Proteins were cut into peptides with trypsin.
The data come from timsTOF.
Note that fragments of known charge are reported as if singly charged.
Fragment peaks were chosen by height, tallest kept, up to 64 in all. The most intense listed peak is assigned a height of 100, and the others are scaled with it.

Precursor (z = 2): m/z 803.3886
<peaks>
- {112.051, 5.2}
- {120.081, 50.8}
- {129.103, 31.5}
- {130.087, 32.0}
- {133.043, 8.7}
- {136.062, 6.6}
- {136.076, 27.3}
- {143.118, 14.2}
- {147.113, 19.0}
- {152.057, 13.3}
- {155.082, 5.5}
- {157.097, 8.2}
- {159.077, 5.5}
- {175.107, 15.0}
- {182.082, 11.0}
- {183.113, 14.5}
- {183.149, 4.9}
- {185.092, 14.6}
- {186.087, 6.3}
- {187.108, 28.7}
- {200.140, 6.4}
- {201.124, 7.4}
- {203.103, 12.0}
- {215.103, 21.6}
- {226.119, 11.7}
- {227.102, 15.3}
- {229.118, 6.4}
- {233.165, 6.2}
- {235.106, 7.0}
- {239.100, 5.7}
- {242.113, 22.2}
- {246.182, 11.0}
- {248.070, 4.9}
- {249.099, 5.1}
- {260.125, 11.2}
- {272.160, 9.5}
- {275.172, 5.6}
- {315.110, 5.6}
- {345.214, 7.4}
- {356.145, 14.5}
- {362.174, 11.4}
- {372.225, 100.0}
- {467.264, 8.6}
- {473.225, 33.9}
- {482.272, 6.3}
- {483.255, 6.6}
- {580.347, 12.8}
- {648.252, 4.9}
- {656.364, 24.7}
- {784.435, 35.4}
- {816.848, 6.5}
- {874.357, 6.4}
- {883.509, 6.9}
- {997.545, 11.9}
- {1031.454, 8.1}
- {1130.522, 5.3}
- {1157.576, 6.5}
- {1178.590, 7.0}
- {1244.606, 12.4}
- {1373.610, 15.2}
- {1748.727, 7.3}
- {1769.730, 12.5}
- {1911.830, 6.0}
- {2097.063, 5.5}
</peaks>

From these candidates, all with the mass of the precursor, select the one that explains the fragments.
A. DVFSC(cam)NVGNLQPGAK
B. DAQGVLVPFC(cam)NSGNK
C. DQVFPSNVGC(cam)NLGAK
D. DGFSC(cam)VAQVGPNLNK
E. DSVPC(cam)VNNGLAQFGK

Result: A, DVFSC(cam)NVGNLQPGAK. Totals of matched b and y ions: 10 for A, 1 for B, 2 for C, 1 for D and 1 for E.

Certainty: 99%
Annotated peaks: 120.081 is imm F, 129.103 is y1-H2O, 130.087 is y1-NH3, 133.043 is imm C(cam), 147.113 is y1, 155.082 is internal PG, 157.097 is internal VG, 187.108 is a2, 200.140 is y2-H2O, 201.124 is y2-NH3, 215.103 is b2, 226.119 is internal QP, 235.106 is internal FS, 248.070 is internal SC(cam), 275.172 is y3, 362.174 is b3, 372.225 is y4, 483.255 is y5-NH3, 784.435 is y8, 883.509 is y9, 997.545 is y10, 1157.576 is y11, 1244.606 is y12